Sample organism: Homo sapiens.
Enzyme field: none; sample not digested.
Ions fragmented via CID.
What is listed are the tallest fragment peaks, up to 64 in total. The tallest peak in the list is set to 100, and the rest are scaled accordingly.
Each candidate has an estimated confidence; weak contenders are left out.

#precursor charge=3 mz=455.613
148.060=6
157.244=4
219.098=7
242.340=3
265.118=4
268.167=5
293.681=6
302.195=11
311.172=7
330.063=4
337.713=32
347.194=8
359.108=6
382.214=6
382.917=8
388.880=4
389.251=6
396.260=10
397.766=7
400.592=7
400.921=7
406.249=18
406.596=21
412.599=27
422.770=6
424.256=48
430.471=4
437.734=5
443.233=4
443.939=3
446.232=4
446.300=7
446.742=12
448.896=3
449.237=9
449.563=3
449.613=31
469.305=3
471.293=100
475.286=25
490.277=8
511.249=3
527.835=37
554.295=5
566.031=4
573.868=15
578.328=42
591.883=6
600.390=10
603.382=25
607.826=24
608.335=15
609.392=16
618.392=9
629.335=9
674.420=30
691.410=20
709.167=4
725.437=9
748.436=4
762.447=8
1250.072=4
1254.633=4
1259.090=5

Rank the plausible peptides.
[Gln->pyro-Glu]-QAKLPGIAKKKAE
Reliability: high
Alternatives: n/a

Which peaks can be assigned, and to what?
148.060 is y(1), 219.098 is y(2), 347.194 is y(3), 475.286 is y(4), 603.382 is y(5), 302.195 is y(5)^2, 674.420 is y(6), 337.713 is y(6)^2, 422.770 is y(8)^2, 471.293 is y(9)^2, 527.835 is y(10)^2, 591.883 is y(11)^2, 311.172 is b(3), 424.256 is b(4), 578.328 is b(6), 691.410 is b(7), 762.447 is b(8), 573.868 is b(11)^2, 609.392 is b(12)^2, 293.681 is y(5)-NH3^2, 618.392 is y(12)-H2O^2, 406.249 is b(4)-H2O, 600.390 is b(12)-H2O^2, 396.260 is a(4), 449.613 is prec-H2O^3, 268.167 is internal-LPG